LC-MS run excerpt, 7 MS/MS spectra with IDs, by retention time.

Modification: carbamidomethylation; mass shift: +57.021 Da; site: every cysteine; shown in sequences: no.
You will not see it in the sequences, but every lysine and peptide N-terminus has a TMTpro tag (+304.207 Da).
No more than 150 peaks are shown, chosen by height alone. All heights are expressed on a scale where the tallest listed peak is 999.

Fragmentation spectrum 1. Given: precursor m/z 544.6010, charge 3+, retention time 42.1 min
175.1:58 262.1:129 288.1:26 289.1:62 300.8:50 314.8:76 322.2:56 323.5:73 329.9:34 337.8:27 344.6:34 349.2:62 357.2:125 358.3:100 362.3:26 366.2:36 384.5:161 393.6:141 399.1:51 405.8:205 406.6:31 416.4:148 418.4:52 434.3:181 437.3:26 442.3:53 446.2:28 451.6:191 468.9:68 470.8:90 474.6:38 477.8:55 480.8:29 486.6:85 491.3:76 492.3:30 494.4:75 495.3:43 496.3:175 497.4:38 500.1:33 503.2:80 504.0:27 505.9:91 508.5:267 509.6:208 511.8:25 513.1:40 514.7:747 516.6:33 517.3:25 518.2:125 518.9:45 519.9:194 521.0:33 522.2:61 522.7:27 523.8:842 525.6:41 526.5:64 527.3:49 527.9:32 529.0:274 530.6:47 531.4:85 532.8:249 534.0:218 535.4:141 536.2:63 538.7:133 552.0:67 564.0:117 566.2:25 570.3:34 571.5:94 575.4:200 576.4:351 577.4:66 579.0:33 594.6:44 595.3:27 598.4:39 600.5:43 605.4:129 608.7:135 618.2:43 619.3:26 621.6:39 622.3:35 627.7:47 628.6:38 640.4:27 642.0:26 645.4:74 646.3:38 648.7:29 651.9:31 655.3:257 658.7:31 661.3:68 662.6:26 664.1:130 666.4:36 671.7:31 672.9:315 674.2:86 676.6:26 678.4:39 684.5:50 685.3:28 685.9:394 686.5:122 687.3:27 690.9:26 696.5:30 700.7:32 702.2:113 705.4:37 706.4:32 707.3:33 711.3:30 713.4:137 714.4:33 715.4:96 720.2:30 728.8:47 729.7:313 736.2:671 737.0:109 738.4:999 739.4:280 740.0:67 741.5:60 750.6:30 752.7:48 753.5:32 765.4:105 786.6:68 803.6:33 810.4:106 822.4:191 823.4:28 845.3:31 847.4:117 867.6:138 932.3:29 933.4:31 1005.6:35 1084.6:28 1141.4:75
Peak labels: y3 +QLR at 416.4, y4 +C at 576.4, y5 +H at 713.4, y5++ at 357.2, y6 +P at 810.4, y6++ at 405.8, y7 +G at 867.6, y7++ at 434.3, y8++ +C at 514.7, y9 +G at 1084.6, y10++ +G at 571.5, b1 +W at 491.3, b3 +GG at 605.4, b4 +C at 765.4, b5 +G at 822.4, b7++ +PH at 529.0, b8++ +C at 608.7, b9++ +Q at 672.9, b10++ +L at 729.7, b7-H2O++ at 519.9, b9-H2O++ at 664.1, p-H2O+++ at 538.7, b1 M+1 at 492.3, y5 M+1 at 714.4, b5 M+1 at 823.4
Proposed peptide: WGGCGPHCQLR
Posterior probability: 99%
Runners-up: n/a
Precursor neutral mass: 1630.781 Da

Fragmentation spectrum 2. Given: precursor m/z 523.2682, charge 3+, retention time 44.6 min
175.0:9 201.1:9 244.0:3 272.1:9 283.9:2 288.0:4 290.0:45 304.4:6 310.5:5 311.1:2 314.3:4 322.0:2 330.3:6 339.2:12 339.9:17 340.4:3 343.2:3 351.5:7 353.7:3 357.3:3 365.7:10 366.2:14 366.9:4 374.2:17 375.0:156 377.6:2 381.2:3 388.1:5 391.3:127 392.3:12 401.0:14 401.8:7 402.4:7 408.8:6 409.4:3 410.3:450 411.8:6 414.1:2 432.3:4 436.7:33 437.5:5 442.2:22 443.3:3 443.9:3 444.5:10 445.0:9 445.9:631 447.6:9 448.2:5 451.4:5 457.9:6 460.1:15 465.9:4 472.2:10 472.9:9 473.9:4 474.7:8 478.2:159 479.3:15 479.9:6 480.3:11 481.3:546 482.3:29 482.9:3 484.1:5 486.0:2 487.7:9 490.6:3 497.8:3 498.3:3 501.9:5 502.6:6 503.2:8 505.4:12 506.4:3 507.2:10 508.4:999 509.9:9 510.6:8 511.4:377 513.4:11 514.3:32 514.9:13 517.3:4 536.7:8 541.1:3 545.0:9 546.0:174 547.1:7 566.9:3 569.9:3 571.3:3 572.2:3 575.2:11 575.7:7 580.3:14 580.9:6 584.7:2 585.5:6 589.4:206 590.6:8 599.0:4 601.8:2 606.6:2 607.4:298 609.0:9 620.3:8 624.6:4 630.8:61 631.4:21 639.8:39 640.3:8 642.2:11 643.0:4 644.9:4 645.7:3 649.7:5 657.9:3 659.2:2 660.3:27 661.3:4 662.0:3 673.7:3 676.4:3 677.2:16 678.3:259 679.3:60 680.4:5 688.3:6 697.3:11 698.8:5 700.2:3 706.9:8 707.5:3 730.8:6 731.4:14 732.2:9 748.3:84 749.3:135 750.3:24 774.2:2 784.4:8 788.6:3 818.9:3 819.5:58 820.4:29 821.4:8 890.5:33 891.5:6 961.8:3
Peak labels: y2 +DR at 290.0, y3 +T at 391.3, y4 +S at 478.2, y5 +E at 607.4, y6 +A at 678.3, y7 +A at 749.3, b5 at 748.3, b6 +A at 819.5, b6++ at 410.3, b7 +A at 890.5, b7++ at 445.9, b8++ +A at 481.3, b9++ +E at 546.0, b11++ +ST at 639.8, b7-H2O++ at 436.7, b11-H2O++ at 630.8, y7++ or b5++ at 375.0, y3 M+1 at 392.3, y4 M+1 at 479.3, y6 M+1 at 679.3, y7 M+1 at 750.3, b7 M+1 at 891.5
Proposed peptide: SLDGAAAAESTDR
Posterior probability: 99%
Runners-up: n/a
Precursor neutral mass: 1566.783 Da

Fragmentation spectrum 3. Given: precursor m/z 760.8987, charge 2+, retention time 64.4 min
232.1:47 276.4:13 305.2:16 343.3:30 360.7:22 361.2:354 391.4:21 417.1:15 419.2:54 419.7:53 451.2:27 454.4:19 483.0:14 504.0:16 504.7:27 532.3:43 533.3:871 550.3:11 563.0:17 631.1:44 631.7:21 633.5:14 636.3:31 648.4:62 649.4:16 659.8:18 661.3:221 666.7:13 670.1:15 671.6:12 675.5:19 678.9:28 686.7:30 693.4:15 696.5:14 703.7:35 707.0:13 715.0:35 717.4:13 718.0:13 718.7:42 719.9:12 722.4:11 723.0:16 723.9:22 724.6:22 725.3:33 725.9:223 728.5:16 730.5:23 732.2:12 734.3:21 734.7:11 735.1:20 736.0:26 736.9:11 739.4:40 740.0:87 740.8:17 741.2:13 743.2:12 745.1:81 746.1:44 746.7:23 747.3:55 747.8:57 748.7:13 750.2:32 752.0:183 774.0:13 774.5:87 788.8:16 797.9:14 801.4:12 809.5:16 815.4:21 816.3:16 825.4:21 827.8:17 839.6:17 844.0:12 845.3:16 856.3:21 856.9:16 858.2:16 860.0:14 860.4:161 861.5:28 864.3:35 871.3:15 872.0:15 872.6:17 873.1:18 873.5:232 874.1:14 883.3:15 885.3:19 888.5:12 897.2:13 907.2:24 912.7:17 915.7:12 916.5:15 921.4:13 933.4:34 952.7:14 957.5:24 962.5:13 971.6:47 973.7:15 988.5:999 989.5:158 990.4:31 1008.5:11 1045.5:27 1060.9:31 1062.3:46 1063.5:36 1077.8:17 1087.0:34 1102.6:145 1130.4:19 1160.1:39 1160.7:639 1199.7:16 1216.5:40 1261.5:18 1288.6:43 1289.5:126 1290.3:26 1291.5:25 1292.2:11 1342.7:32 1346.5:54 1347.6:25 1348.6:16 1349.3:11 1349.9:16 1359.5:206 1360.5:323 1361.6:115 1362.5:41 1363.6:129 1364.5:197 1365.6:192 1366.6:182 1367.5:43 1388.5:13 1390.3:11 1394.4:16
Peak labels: y2 +GR at 232.1, y3 +E at 361.2, y5 +GD at 533.3, y6 +D at 648.4, y7 +V at 747.3, y8 +L at 860.4, y10 +IE at 1102.6, b1 +N at 419.2, b2 +I at 532.3, b3 +E at 661.3, b4 +L at 774.5, b5 +V at 873.5, b6 +D at 988.5, b7 +G at 1045.5, b8 +D at 1160.7, b9 +E at 1289.5, y3-H2O at 343.3, a1 at 391.4, p-H2O++ at 752.0, y6 M+1 at 649.4, y8 M+1 at 861.5
Proposed peptide: NIELVDGDEGR
Posterior probability: 99%
Runners-up: n/a
Precursor neutral mass: 1519.783 Da

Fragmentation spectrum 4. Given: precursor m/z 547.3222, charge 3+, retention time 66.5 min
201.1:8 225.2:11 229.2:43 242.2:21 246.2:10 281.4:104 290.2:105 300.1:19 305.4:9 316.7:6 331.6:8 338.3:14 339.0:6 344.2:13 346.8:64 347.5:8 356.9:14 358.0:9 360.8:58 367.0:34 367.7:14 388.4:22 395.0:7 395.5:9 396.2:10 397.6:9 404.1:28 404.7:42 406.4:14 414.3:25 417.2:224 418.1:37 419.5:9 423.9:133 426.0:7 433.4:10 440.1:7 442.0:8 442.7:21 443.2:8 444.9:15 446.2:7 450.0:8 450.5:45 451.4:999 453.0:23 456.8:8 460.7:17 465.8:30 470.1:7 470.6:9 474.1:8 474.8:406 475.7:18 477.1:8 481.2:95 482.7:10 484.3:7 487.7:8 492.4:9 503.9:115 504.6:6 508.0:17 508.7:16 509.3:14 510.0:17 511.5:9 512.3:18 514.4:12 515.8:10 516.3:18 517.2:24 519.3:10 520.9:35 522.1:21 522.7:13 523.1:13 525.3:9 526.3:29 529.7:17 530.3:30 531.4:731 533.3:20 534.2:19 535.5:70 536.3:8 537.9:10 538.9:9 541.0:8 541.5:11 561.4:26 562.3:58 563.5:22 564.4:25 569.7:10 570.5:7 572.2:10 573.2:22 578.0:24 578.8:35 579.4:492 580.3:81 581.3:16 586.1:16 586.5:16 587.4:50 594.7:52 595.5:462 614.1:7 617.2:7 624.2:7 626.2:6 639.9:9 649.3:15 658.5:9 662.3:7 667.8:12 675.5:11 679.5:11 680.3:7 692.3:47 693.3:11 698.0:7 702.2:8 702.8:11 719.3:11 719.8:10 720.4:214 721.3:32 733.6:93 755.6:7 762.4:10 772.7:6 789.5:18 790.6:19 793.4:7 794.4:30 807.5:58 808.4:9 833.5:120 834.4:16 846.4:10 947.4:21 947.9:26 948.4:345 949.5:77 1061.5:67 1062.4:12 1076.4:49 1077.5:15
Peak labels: y1 +K at 451.4, y2 +Q at 579.4, y2++ at 290.2, y4 +DL at 807.5, b2 +TE at 535.5, b5 +GGA at 720.4, b5++ at 360.8, b6 +L at 833.5, b6++ at 417.2, b7 +D at 948.4, b7++ at 474.8, b8 +L at 1061.5, b8++ at 531.4, b9++ +Q at 595.5, y2-H2O at 561.4, b2-H2O at 517.2, a3 at 564.4, y2 M+1 at 580.3, b5 M+1 at 721.3, y4 M+1 at 808.4, b6 M+1 at 834.4, b7 M+1 at 949.5, b8 M+1 at 1062.4
Proposed peptide: TEGGALDLQK
Posterior probability: 99%
Runners-up: n/a
Precursor neutral mass: 1638.945 Da

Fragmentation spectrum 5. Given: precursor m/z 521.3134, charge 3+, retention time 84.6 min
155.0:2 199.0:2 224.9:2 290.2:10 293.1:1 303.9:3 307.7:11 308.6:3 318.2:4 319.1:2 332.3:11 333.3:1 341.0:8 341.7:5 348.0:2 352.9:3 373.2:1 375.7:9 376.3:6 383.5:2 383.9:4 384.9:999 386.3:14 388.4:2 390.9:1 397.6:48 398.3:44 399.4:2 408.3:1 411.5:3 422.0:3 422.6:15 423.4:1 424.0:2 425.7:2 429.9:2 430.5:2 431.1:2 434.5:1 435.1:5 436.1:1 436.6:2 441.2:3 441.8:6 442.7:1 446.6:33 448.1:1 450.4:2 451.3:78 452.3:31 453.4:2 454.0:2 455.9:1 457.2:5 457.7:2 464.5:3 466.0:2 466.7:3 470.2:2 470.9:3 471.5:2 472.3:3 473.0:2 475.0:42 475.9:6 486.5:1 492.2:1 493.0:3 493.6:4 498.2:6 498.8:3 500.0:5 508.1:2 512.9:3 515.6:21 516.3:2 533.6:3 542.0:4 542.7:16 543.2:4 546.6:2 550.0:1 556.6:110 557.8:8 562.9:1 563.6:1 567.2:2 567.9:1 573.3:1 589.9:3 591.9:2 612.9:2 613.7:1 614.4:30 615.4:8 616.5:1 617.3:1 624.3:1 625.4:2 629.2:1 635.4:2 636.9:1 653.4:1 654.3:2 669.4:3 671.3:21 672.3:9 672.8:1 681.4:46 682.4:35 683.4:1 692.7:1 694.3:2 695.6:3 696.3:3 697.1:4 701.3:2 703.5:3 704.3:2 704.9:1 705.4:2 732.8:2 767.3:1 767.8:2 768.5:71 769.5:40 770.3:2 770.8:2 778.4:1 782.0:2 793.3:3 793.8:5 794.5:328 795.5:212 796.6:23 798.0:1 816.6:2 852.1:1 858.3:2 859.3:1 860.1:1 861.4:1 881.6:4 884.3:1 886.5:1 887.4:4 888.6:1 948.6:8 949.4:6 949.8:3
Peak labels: y1 +K at 451.3, y2 +Y at 614.4, y3 +G at 671.3, y4 +P at 768.5, y4++ at 384.9, b4 at 681.4, b5 +L at 794.5, b5++ at 397.6, b7++ +PG at 475.0, b8++ +Y at 556.6, p-H2O+++ at 515.6, y1 M+1 at 452.3, y2 M+1 at 615.4, y3 M+1 at 672.3, y4 M+1 at 769.5, b5 M+1 at 795.5
Proposed peptide: AFTGLPGYK
Posterior probability: 99%
Runners-up: n/a
Precursor neutral mass: 1560.918 Da

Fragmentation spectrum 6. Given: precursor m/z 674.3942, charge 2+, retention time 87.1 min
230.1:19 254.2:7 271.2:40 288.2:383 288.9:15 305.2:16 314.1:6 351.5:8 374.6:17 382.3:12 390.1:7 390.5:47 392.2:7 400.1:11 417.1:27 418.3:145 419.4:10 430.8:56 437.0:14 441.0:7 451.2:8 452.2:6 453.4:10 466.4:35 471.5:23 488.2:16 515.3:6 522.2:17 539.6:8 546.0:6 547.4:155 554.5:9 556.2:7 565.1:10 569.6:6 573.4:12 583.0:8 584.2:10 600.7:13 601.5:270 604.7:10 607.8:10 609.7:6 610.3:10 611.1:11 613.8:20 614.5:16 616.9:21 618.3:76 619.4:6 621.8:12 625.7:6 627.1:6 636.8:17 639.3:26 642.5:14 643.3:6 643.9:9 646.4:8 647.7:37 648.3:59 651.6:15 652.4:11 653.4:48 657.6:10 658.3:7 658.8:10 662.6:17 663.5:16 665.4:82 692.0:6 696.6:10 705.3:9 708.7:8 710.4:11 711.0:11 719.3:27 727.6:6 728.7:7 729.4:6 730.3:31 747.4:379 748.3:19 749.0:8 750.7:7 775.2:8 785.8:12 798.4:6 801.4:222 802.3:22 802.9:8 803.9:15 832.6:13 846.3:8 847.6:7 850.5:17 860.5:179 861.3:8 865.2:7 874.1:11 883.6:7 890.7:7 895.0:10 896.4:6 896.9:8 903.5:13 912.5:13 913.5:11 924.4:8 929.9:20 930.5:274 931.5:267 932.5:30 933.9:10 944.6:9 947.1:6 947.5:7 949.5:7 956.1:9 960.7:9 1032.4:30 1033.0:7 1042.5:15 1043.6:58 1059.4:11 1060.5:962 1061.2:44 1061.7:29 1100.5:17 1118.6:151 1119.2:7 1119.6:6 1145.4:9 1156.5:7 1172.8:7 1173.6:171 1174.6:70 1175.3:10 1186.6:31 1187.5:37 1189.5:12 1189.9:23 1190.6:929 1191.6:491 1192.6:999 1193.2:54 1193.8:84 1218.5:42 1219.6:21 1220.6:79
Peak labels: y2 +IR at 288.2, y3 +E at 417.1, y5 +LA at 601.5, y7 +AE at 801.4, y8 +E at 930.5, b1 +L at 418.3, b2 +E at 547.4, b3 +A at 618.3, b4 +E at 747.4, b5 +L at 860.5, b6 +A at 931.5, b7 +E at 1060.5, b8 +I at 1173.6, y2-NH3 at 271.2, b7-NH3 at 1043.6, a4 at 719.3, p-H2O++ at 665.4, b1 M+1 at 419.4, b3 M+1 at 619.4, b4 M+1 at 748.3, y7 M+1 at 802.3, b6 M+1 at 932.5, b8 M+1 at 1174.6
Proposed peptide: LEAELAEIR
Posterior probability: 99%
Runners-up: n/a
Precursor neutral mass: 1346.774 Da

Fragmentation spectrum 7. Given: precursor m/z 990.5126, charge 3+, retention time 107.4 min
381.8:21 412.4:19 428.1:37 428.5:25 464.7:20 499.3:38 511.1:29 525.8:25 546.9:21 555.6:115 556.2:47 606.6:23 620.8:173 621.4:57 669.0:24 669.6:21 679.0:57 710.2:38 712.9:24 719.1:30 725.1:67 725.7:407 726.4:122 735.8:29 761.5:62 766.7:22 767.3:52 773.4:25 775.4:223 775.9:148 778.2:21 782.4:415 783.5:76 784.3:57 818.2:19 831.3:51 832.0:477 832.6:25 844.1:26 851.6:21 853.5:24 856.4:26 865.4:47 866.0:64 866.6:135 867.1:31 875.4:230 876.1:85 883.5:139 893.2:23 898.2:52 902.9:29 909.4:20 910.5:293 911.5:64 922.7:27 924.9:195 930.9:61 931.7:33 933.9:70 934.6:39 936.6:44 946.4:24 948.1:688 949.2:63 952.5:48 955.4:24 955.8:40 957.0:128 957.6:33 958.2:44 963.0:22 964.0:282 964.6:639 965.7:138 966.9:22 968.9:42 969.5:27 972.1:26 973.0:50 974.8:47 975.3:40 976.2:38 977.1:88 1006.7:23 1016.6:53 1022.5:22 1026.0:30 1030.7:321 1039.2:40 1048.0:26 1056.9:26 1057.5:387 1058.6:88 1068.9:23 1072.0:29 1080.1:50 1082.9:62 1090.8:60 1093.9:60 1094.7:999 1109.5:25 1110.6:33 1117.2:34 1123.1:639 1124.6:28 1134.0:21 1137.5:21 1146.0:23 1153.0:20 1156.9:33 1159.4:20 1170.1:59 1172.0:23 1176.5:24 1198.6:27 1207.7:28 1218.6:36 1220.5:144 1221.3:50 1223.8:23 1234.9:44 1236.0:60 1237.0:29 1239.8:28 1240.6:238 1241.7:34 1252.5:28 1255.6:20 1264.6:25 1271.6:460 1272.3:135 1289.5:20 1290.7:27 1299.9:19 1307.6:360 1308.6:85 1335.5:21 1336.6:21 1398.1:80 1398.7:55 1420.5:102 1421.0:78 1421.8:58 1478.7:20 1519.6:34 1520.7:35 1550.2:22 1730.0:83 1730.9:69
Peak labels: y5 at 499.3, y8 +GPE at 782.4, y9 +Q at 910.5, y10 +F at 1057.5, y11 +Y at 1220.5, y12 +S at 1307.6, y16 at 1730.0, y25++ at 1264.6, b5 at 767.3, b9 at 1109.5, b9++ at 555.6, b10 +M at 1240.6, b10++ at 620.8, b12++ +PL at 725.7, b13++ +V at 775.4, b14++ +L at 832.0, b15++ +S at 875.4, b16++ +Y at 957.0, b17++ +F at 1030.7, b18++ +Q at 1094.7, b19++ +G at 1123.1, b22++ +PEA at 1271.6, b15-H2O++ at 866.6, b16-H2O++ at 948.1, y8 M+1 at 783.5, y9 M+1 at 911.5, y10 M+1 at 1058.6, y11 M+1 at 1221.3, b10 M+1 at 1241.7, y12 M+1 at 1308.6, y16 M+1 at 1730.9
Proposed peptide: HNPGGPSSAMPLVLSYFQGPEAGPVR
Posterior probability: 99%
Runners-up: n/a
Precursor neutral mass: 2968.516 Da

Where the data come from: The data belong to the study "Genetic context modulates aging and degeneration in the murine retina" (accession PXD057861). Taxon: Mus musculus. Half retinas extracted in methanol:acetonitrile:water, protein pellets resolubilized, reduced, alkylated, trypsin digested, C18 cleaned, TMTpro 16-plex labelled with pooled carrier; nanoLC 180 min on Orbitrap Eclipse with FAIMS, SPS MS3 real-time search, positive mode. Recorded for this sample: material: retina; mixed conditions: nine mouse strains at 4, 12 and 18 months, both sexes, plus pooled carrier channel. The proteins had been digested by trypsin. Data were collected with CID fragmentation on Orbitrap Eclipse. Fragments were measured at unit resolution, so match them within 0.5 m/z.